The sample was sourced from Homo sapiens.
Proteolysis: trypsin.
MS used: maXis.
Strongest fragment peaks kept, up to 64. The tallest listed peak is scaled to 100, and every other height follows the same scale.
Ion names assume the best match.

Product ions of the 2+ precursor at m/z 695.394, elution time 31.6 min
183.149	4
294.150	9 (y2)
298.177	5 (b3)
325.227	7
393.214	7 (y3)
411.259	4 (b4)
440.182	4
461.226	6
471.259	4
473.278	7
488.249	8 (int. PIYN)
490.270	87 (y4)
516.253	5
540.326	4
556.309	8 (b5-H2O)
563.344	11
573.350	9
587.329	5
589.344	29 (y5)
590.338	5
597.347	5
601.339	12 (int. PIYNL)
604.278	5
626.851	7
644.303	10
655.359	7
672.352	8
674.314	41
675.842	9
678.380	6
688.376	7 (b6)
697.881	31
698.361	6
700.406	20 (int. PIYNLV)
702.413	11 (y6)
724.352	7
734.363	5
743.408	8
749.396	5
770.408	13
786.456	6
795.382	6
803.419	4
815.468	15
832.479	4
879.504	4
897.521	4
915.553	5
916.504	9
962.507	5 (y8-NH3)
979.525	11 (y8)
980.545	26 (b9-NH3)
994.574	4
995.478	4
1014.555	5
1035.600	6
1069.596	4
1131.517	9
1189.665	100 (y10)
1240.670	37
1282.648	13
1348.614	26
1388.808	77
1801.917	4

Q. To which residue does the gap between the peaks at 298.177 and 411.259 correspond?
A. Between the peaks lies a gap of 113.082, matching leucine or isoleucine (L/I), for which the residue mass is 113.084.

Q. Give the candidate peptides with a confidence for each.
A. LSPIYNLVPVKM[+15.9949] (0.95)

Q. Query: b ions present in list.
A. b3, b4 and b6.

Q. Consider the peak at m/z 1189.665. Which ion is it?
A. Ion: y10. m/z: 1189.665. Corresponds to the last 10 residues (PIYNLVPVKM), charge 1+.

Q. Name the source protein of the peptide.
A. Complement component C9 (C9, P02748), residues 473 to 484.